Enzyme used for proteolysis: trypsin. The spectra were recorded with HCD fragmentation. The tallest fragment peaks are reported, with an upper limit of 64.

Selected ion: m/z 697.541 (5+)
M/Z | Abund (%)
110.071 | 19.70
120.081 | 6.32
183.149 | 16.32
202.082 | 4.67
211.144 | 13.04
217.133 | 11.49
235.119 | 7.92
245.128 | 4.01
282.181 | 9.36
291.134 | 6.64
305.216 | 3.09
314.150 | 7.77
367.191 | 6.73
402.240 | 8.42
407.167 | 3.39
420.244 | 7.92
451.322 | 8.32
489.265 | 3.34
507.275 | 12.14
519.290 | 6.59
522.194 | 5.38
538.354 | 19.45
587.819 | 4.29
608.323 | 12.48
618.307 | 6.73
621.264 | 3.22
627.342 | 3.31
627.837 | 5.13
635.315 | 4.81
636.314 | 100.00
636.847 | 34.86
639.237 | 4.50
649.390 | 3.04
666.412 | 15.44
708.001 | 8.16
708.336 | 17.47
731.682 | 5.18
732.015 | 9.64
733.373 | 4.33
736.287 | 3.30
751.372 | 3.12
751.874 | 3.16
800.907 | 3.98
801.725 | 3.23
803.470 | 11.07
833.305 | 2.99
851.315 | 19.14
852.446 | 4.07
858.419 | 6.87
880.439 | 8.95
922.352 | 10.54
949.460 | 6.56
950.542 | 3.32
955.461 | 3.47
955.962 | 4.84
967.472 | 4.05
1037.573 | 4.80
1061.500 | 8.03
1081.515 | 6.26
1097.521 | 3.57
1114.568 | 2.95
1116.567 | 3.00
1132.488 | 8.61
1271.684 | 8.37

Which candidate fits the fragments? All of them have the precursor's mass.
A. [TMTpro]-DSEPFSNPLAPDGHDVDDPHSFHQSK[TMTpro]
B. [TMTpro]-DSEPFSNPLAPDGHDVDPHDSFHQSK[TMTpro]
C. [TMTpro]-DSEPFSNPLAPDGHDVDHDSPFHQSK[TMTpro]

A

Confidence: 0.99
Labelled peaks: 636.314 [b3], 110.071 [imm(H)], 538.354 [y2], 708.336 [y16 3+ isotope], 183.149 [int PL-CO], 666.412 [y3], 211.144 [int PL], 608.323 [a3], 507.275 [b2], 217.133 [int PF-CO], 803.470 [y4], 732.015 [y17 3+ isotope], 282.181 [int PLA], 880.439 [b5], 402.240 [y4 2+], 1271.684 [y8], 451.322 [y1], 708.001 [y16 3+], 1061.500 [y16 2+], 235.119 [int PH], 420.244 [b1], 858.419 [y12 2+], 618.307 [y13 3+], 519.290 [y6 2+], 949.460 [b6-H2O], 120.081 [imm(F)], 1081.515 [b7], 522.194 [int PDGHD], 731.682 [y17 3+], 627.837 [y8-NH3 2+], 955.962 [y14 2+ isotope], 1037.573 [y6], 202.082 [int SN], 733.373 [b4], 587.819 [y7 2+], 852.446 [a5], 967.472 [b6], 245.128 [int PF], 800.907 [y11 2+], 955.461 [y14 2+], 407.167 [int PDGH], 489.265 [b2-H2O], 950.542 [y5], 627.342 [y8-H2O 2+], 801.725 [y19 3+], 621.264 [int PDGHDV], 751.874 [y10 2+ isotope], 751.372 [y10 2+], 305.216 [intact tag], 649.390 [y3-NH3]